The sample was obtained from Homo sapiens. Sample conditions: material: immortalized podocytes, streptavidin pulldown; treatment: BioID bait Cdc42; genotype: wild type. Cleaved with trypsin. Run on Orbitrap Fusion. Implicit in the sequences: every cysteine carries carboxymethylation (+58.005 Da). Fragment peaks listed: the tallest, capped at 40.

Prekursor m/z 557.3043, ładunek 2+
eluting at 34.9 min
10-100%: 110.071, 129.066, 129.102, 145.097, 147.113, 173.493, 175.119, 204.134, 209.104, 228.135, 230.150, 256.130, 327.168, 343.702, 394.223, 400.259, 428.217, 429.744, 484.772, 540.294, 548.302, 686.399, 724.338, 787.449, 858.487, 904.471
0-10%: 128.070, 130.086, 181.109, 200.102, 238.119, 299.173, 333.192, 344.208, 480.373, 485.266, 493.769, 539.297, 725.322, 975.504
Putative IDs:
1. (fo)-VQATKPQASR [0.90]
PTMs: formylation on the N-terminus
Formula: C46H80N16O16
Share of listed intensity explained: 64%
Bond coverage: 6 of 9
Species: Homo sapiens
Precursor neutral mass: 1112.594 Da
Residues whose order the peaks leave open: K5-Q7, A8-S9
Ion assignments: [(128.070, "b1"), (175.119, "y1"), (200.102, "int QA"), (228.135, "a2"), (230.150, "int TK"), (238.119, "b2-H2O"), (256.130, "b2"), (299.173, "a3"), (327.168, "b3"), (333.192, "y3"), (343.702, "y6^2+"), (394.223, "y7^2+"), (428.217, "b4"), (429.744, "y8^2+"), (484.772, "y9-H2O^2+"), (485.266, "y9-NH3^2+"), (493.769, "y9^2+"), (540.294, "y5-H2O"), (548.302, "p-H2O^2+"), (686.399, "y6"), (787.449, "y7"), (858.487, "y8")]